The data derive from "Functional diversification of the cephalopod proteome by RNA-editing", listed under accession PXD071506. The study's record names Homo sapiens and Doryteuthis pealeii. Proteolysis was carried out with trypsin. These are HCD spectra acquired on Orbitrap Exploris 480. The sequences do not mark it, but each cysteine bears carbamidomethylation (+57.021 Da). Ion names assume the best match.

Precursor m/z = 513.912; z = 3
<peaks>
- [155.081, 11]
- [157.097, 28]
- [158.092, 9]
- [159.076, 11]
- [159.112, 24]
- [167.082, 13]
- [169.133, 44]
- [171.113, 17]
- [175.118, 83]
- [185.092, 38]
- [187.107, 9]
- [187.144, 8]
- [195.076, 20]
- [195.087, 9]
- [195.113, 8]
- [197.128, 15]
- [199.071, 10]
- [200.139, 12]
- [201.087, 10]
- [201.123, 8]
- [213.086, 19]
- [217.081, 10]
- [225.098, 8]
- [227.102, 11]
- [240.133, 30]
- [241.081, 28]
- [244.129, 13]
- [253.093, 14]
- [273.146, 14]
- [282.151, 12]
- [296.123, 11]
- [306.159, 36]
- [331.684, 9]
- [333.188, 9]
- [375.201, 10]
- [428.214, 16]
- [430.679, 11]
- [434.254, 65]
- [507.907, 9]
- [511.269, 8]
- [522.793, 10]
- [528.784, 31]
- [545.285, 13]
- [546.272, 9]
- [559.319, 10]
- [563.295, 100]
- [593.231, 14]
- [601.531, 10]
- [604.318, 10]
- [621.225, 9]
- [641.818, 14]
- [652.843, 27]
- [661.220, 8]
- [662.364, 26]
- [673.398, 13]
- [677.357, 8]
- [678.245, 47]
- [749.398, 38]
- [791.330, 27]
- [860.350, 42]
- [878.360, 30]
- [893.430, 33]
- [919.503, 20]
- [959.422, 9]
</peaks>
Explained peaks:
y1-17: 158.092
int. SV-28: 159.112
int. GL: 171.113
y1: 175.118
int. SV: 187.107
int. HG: 195.087
int. LS: 201.123
a2: 213.086
int. DH-28: 225.098
b2: 241.081
int. DH: 253.093
y4-18^2: 273.146
y4^2: 282.151
y2: 306.159
y5^2: 331.684
y6^2: 375.201
b8-18^2: 430.679
y3: 434.254
p-18^3: 507.907
y9^2: 528.784
y4-18: 545.285
y4-17: 546.272
y4: 563.295
a5: 593.231
b5: 621.225
y11-17^2: 641.818
b6-17: 661.220
y5: 662.364
b6: 678.245
y6: 749.398
b7: 791.330
b8-18: 860.350
b8: 878.360
y8: 919.503
b9-18: 959.422
Call: (pyro)-QEQDHGLSVEKMR
Assignment confidence: very strong
Formula: C63H102N20O23S; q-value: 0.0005; Neutral mass: 1538.714 Da; Order not shown by the fragments: Q1-E2, Q3-D4